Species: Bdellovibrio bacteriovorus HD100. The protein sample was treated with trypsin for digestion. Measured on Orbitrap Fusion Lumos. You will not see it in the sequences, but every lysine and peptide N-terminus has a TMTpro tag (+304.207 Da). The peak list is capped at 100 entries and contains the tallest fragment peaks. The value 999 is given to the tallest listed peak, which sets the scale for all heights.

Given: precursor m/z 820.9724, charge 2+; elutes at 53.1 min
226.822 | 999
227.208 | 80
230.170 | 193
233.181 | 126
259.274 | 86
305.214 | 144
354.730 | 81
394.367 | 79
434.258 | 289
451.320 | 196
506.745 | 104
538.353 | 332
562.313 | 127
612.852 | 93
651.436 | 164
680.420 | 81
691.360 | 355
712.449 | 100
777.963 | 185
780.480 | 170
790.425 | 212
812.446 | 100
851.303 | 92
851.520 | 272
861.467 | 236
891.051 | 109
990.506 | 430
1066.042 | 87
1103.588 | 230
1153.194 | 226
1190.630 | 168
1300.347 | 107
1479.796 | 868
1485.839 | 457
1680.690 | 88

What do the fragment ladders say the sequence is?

The neutral mass of the precursor (m/z 820.9724, 2+) is 1639.930 Da.

y ions in order from the C-terminus, measured from water plus a proton (19.018):
y1 451.320: +432.302 = K(+304.21)
y2 538.353: +87.033 = S
y3 651.436: +113.083 = L/I
y4 780.480: +129.044 = E
y5 851.520: +71.040 = A
Going from the last y ion to the whole peptide (MH+): 789.42 = a gap of unknown composition

Series: b; read from: N-terminus; start: a proton (1.007):
b1 434.258: +433.251 = E with the terminal +304.21
b2 562.313: +128.055 = Q
b3 691.360: +129.047 = E
b4 790.425: +99.065 = V
b5 861.467: +71.042 = A
b6 990.506: +129.039 = E
b7 1103.588: +113.082 = L/I
b8 1190.630: +87.042 = S
Between the last b ion and the whole peptide (MH+ - H2O): 432.30 = K(+304.21)

Matched peptide: EQEVAEISK. Calculated mass: 1639.928 Da. The ladders do not distinguish L from I.

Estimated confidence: 0.99
What each peak is:
| m/z | ion |
|---|---|
| 990.51 | b6 |
| 691.36 | b3 |
| 538.35 | y2 |
| 434.26 | b1 |
| 851.52 | y5 |
| 861.47 | b5 |
| 1103.59 | b7 |
| 790.43 | b4 |
| 451.32 | y1 |
| 780.48 | y4 |
| 1190.63 | b8 |
| 651.44 | y3 |
| 305.21 | intact tag |
| 562.31 | b2 |